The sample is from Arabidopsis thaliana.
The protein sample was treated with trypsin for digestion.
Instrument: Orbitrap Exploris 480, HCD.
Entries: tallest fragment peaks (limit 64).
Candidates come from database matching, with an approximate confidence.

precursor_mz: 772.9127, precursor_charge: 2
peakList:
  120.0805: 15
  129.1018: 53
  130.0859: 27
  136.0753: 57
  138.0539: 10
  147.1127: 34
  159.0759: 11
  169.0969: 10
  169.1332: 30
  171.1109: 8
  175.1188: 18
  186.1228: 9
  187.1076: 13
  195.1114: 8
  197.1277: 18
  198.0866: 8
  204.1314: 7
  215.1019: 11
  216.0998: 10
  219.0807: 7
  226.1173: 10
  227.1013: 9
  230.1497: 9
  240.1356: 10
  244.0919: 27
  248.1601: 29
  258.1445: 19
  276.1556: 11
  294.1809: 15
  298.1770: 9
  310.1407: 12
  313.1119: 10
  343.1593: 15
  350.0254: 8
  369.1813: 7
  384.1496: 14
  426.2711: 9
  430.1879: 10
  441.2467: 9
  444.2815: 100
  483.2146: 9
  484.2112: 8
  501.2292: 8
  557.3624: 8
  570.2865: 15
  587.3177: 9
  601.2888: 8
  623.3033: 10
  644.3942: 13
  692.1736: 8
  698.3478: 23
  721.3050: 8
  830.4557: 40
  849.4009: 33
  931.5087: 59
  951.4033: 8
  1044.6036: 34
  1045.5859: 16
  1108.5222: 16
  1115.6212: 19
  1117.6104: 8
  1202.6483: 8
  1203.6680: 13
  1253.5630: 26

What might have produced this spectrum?
VDQSALTGESLPVTK, 0.99

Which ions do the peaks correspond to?
y1-H2O = 129.1018, y1-NH3 = 130.0859, y1 = 147.1127, int. SA = 159.0759, int. PV-CO = 169.1332, a2 = 187.1076, int. PV = 197.1277, b2 = 215.1019, y2-H2O = 230.1497, int. DQ = 244.0919, y2 = 248.1601, int. SLP = 298.1770, b3 = 343.1593, y4-H2O = 426.2711, b4 = 430.1879, y4 = 444.2815, b5-H2O = 483.2146, b5-NH3 = 484.2112, b5 = 501.2292, y5 = 557.3624, y6 = 644.3942, y8 = 830.4557, y9 = 931.5087, y10 = 1044.6036, y11 = 1115.6212, y12 = 1202.6483

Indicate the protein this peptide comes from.
ATPase 2, plasma membrane-type (AHA2, P19456), residues 176 to 190; number of other genes with the same peptide: 4.

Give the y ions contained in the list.
y1, y2, y4, y5, y6, y8, y9, y10, y11 and y12.

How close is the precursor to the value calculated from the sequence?
theoretical_mz=772.9120; error=+1.0 ppm.

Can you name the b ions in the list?
b2, b3, b4 and b5.